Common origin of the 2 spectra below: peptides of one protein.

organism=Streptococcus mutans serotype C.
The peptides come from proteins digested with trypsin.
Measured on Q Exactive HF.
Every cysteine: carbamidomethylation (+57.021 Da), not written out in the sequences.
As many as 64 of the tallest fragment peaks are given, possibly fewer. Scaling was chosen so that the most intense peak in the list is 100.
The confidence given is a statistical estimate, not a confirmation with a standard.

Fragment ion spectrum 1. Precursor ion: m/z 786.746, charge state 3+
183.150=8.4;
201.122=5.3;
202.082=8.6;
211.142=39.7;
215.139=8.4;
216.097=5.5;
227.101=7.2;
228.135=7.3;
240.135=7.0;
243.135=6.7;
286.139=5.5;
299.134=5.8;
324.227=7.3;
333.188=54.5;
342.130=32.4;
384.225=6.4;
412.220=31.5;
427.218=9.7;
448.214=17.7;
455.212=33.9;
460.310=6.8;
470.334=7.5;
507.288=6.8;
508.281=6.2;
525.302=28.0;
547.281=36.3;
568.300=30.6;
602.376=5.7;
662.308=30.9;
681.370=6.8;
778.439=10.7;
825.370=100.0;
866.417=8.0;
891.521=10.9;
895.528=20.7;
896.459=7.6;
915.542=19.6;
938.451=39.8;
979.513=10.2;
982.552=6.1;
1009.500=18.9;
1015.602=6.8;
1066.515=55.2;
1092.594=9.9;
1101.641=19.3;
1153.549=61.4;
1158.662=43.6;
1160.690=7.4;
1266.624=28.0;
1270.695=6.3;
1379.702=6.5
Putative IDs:
#1 NSPLIPEDIIISGAIYDVDTGR	very high, 99%
Explained peaks: 333.188 -> y3 | 448.214 -> y4 | 547.281 -> y5 | 662.308 -> y6 | 825.370 -> y7 | 938.451 -> y8 | 1009.500 -> y9 | 1066.515 -> y10 | 1153.549 -> y11 | 1266.624 -> y12 | 1379.702 -> y13 | 202.082 -> b2 | 299.134 -> b3 | 412.220 -> b4 | 525.302 -> b5 | 866.417 -> b8 | 979.513 -> b9 | 1092.594 -> b10 | 216.097 -> y4-NH3^2+ | 507.288 -> b5-H2O | 508.281 -> b5-NH3 | 384.225 -> a4 | 183.150 -> internal-PL-CO | 201.122 -> internal-IS | 211.142 -> internal-PL | 227.101 -> internal-PE | 324.227 -> internal-PLI | 342.130 -> internal-PED | 455.212 -> internal-IPED | 568.300 -> internal-PEDII

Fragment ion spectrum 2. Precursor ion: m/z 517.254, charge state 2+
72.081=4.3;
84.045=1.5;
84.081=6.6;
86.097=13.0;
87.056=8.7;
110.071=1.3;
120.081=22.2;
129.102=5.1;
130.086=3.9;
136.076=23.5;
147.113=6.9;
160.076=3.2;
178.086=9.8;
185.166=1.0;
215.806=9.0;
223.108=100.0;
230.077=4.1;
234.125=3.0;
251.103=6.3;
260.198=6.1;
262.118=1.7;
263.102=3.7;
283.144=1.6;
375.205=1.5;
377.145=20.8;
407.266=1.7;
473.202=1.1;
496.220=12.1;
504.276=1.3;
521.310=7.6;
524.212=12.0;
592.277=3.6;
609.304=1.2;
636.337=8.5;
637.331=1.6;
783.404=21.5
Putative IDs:
#1 SYFDNFIK	very high, 99%
Explained peaks: 147.113 -> y1 | 260.198 -> y2 | 407.266 -> y3 | 521.310 -> y4 | 636.337 -> y5 | 783.404 -> y6 | 251.103 -> b2 | 129.102 -> y1-H2O | 130.086 -> y1-NH3 | 223.108 -> a2 | 230.077 -> internal-DN | 234.125 -> internal-NF-CO | 262.118 -> internal-NF | 263.102 -> internal-FD | 375.205 -> internal-NFI | 377.145 -> internal-FDN | 524.212 -> internal-FDNF | 84.081 -> imm K-NH3 | 86.097 -> imm L/I | 87.056 -> imm N | 120.081 -> imm F | 136.076 -> imm Y

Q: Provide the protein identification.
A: carbonic anhydrase (IGS65_006230, A0AAX1K1F6).

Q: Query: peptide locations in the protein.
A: SYFDNFIK (2-9), NSPLIPEDIIISGAIYDVDTGR (138-159).

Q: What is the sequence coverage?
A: Of 164 residues, they cover 30 (18%).